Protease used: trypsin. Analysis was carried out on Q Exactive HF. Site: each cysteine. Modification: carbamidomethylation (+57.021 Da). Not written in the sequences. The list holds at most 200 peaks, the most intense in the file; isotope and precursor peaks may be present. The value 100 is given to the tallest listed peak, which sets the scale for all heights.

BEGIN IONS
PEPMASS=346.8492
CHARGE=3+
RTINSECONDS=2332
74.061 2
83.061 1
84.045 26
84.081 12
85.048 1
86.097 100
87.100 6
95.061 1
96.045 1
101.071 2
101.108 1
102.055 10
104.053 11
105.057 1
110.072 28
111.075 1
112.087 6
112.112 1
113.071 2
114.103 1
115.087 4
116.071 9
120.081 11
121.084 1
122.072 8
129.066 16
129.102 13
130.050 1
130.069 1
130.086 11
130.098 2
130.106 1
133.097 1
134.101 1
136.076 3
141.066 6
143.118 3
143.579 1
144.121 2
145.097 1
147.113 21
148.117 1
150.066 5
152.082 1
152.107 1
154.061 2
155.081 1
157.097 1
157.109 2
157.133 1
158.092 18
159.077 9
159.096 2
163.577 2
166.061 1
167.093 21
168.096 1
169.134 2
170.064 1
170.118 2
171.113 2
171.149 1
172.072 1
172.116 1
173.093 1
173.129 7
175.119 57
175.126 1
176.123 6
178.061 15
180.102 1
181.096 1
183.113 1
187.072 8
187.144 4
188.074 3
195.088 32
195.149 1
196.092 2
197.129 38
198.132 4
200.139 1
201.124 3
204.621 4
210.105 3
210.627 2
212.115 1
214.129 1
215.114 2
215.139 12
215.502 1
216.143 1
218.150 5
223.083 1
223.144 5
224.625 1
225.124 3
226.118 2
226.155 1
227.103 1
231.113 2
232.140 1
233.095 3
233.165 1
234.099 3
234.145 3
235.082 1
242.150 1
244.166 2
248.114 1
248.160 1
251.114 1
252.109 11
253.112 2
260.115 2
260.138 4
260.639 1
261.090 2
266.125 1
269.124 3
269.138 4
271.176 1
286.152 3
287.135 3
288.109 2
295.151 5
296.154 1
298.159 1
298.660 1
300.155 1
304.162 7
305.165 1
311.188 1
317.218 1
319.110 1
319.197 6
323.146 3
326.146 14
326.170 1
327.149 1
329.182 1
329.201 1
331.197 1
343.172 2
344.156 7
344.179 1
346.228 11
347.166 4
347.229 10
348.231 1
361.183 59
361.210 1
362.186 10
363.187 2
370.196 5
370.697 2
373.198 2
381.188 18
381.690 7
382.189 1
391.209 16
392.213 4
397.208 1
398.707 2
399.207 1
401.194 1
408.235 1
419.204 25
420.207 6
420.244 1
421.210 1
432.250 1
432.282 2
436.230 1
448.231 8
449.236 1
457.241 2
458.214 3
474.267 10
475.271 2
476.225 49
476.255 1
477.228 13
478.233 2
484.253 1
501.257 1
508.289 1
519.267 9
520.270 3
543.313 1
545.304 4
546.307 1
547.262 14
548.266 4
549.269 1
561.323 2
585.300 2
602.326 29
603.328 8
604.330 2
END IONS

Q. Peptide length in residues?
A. Residue count: 10.

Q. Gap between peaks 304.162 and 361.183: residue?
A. Observed 57.021, residue mass 57.021, matched to glycine (G).

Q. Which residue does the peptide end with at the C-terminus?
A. Arginine, R.

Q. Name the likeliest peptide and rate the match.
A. EIGHGALGER (confidence 0.99)

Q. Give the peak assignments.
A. immonium E-H2O at 84.045 | immonium E-H2O M+1 at 85.048 | immonium L/I at 86.097 | immonium L/I M+1 at 87.100 | int. GA-CO at 101.071 | a1 at 102.055 | immonium H at 110.072 | immonium H M+1 at 111.075 | immonium R-NH3 at 112.087 | int. GA at 129.066 | int. GA M+1 at 130.069 | int. IG-CO at 143.118 | y2-H2O^2 at 143.579 | y1-H2O at 157.109 | y1-NH3 at 158.092 | int. GE-CO at 159.077 | y1-NH3 M+1 at 159.096 | int. GH-CO at 167.093 | int. GH-CO M+1 at 168.096 | int. IG at 171.113 | y1 at 175.119 | y1 M+1 at 176.123 | y3^2 at 181.096 | int. GE at 187.072 | int. GH at 195.088 | int. GH M+1 at 196.092 | b4-H2O^2 at 210.105 | a2 at 215.139 | a2 M+1 at 216.143 | b2-H2O at 225.124 | int. GAL at 242.150 | int. GHG at 252.109 | int. GHG M+1 at 253.112 | int. HGA at 266.125 | y2-H2O at 286.152 | y2-NH3 at 287.135 | b3 at 300.155 | y2 at 304.162 | y2 M+1 at 305.165 | int. GHGA at 323.146 | y3-H2O at 343.172 | y3-NH3 at 344.156 | y3-H2O M+1 at 344.179 | y3 at 361.183 | y3 M+1 at 362.186 | y3 M+2 at 363.187 | y7^2 at 370.196 | y7^2 M+1 at 370.697 | y8^2 at 398.707 | y8^2 M+1 at 399.207 | b4-H2O at 419.204 | b4-H2O M+1 at 420.207 | b4-H2O M+2 at 421.210 | y4-NH3 at 457.241 | y4 at 474.267 | y4 M+1 at 475.271 | b5-H2O at 476.225 | b5-H2O M+1 at 477.228 | b5-H2O M+2 at 478.233 | y5 at 545.304 | y5 M+1 at 546.307 | b6-H2O at 547.262 | b6-H2O M+1 at 548.266 | b6-H2O M+2 at 549.269 | y6-NH3 at 585.300 | y6 at 602.326 | y6 M+1 at 603.328 | y6 M+2 at 604.330

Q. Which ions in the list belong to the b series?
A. b3.

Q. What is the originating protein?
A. Polyribonucleotide nucleotidyltransferase (pnp, Q99UJ8), residues 404 to 413.

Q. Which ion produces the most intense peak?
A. Peak at m/z 86.097, assigned immonium L/I: the immonium ion of leucine or isoleucine.